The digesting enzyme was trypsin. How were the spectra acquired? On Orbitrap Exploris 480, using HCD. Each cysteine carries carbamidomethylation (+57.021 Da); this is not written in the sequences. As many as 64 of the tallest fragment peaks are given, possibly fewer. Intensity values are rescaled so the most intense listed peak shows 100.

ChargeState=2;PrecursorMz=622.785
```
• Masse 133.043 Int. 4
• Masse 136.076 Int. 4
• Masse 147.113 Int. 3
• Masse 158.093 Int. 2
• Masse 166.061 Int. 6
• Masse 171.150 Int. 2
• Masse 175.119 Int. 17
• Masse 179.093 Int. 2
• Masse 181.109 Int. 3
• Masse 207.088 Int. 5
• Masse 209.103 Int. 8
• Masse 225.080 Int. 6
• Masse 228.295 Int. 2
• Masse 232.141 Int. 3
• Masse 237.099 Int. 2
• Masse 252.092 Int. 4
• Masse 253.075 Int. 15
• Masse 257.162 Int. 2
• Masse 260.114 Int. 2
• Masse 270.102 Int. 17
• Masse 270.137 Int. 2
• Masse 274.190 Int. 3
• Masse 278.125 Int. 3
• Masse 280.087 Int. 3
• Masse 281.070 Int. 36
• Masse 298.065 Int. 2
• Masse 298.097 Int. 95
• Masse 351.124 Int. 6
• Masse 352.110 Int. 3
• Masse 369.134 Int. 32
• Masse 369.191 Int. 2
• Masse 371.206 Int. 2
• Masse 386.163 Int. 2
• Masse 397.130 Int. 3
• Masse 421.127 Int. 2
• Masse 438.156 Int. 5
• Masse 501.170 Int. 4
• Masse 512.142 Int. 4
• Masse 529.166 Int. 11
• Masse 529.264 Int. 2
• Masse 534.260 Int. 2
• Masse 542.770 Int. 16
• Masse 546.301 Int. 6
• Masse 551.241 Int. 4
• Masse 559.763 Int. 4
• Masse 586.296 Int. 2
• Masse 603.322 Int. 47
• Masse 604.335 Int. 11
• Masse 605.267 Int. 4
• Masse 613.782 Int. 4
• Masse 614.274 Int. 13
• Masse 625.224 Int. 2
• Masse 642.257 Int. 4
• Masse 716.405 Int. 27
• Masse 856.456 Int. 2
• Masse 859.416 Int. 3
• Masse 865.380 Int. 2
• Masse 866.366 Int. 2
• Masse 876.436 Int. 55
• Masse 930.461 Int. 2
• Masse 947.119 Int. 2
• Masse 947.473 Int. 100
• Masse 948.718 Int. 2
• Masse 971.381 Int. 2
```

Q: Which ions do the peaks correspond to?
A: 133.043 is a1, 158.093 is y1-NH3, 175.119 is y1, 181.109 is internal HA-CO, 209.103 is internal HA, 257.162 is y2-NH3, 270.102 is a2, 274.190 is y2, 280.087 is b2-H2O, 298.097 is b2, 351.124 is b3-H2O, 369.134 is b3, 371.206 is y3-NH3, 501.170 is a4, 529.166 is b4, 534.260 is y10-NH3 2+, 542.770 is y10 2+, 546.301 is y5, 586.296 is y6-NH3, 603.322 is y6, 613.782 is prec-H2O 2+, 614.274 is prec-NH3 2+, 716.405 is y7, 859.416 is y8-NH3, 876.436 is y8, 947.473 is y9, 971.381 is b9

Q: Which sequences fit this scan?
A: CHACIGGTNVR
ID confidence: near certain

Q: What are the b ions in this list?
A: b2, b3, b4 and b9.

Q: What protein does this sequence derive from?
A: Eukaryotic initiation factor 4A (692781, Q1HPW2), residues 146 to 156.

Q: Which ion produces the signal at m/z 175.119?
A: The ion y1 gives the peak at m/z 175.119; it corresponds to the last residue (R), charge 1+.

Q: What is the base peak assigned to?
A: m/z 947.473 = y9; the last 9 residues (ACIGGTNVR), charge 1+.